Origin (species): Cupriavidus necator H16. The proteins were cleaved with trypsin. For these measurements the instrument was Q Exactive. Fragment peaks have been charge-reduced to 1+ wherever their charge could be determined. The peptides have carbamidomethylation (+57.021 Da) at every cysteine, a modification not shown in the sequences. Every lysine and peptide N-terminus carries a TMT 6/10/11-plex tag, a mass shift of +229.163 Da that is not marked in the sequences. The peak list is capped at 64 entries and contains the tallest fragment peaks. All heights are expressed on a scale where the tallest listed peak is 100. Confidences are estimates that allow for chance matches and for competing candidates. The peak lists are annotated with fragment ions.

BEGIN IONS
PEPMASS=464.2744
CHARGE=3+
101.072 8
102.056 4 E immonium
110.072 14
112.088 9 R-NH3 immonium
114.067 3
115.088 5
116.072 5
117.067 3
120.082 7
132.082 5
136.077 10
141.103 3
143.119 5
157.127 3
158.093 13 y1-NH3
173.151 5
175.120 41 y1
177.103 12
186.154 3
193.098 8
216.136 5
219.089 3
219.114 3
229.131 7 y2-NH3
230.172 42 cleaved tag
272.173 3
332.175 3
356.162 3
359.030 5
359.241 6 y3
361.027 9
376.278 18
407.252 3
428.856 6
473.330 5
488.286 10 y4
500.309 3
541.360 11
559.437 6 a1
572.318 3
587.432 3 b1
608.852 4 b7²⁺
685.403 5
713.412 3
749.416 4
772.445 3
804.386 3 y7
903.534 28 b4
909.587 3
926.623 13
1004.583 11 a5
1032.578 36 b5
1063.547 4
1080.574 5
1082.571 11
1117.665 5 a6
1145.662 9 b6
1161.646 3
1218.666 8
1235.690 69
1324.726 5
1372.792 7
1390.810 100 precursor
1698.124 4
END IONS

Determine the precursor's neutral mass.
1389.801 Da [(m/z − 1.00728) × 3].

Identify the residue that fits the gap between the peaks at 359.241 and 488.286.
The gap amounts to 129.045; the matching residue is glutamate (E) at residue mass 129.043.

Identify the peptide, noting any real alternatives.
#1 KNSDELAR: confident

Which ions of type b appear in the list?
b1, b4, b5, b6 and b7.

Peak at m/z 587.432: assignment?
The signal at m/z 587.432 corresponds to b1, namely the first residue (K), charge 1+.